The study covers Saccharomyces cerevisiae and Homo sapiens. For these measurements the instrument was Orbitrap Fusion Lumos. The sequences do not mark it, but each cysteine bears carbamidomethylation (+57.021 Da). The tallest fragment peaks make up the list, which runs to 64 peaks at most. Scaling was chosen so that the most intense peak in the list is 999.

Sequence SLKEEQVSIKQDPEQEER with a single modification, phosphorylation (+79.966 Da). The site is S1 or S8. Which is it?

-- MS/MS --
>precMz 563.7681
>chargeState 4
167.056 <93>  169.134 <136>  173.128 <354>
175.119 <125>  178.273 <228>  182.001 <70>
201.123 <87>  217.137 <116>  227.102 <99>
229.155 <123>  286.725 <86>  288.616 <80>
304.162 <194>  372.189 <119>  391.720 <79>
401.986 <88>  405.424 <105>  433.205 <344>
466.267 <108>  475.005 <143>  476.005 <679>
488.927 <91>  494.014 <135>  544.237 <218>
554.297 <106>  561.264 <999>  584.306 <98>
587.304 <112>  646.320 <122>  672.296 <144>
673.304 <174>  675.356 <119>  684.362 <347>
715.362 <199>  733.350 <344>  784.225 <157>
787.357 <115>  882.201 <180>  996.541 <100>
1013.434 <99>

Site: S8. Peptide: SLKEEQVS(+79.97)IKQDPEQEER. b2+ at 201.123, b5+ at 587.304 and b6+ at 715.362: consistent with S8, not with S1.

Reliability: secure
Marked peaks: 173.128 = a2+; 175.119 = y1+; 201.123 = b2+; 227.102 = PE internal; 304.162 = y2+; 372.189 = KQD internal; 433.205 = y3+; 544.237 = y4-NH3+; 561.264 = y4+; 587.304 = b5+; 672.296 = y5-H2O+; 684.362 = b12-H3PO4++; 715.362 = b6+; 733.350 = b12++; 787.357 = y6+; 996.541 = b9-H3PO4+